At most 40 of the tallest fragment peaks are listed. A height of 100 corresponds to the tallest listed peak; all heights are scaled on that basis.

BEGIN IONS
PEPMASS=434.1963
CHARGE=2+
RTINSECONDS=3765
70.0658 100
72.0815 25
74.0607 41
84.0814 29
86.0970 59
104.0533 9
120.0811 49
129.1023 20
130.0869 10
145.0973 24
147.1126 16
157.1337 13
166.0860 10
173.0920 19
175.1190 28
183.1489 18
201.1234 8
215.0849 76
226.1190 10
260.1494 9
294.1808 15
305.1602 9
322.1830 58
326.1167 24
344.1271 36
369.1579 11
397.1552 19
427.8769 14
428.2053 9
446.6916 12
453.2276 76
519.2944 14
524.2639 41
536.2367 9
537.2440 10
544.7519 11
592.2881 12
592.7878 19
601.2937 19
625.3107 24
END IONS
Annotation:
| m/z | ion |
|---|---|
| 175.1190 | y1 |
| 322.1830 | y2 |
| 453.2276 | y3 |
| 524.2639 | y4 |
| 625.3107 | y5 |
| 344.1271 | b3 |
| 305.1602 | y2-NH3 |
| 326.1167 | b3-H2O |
| 397.1552 | b4-H2O |
| 215.0849 | a2 |
| 145.0973 | internal TA-CO |
| 173.0920 | internal TA |
| 201.1234 | internal VT |
| 72.0815 | imm. V |
| 74.0607 | imm. T |
| 104.0533 | imm. M |
| 120.0811 | imm. F |
Peptide matches:
1. C[Pyro-carbamidomethyl]VTAMFR [likely]
Observed mass: 866.378 Da

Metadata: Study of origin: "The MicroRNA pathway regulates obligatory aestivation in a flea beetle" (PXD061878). The analysed material came from Psylliodes chrysocephalus. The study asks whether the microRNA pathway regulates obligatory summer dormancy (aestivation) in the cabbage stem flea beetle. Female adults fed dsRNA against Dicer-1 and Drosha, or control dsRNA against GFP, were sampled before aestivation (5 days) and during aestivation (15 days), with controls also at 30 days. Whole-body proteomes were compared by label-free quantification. Experimental condition: material: whole body, adult females (pool of 4). The digest was prepared with trypsin. Instrument = Q Exactive; fragmentation = HCD.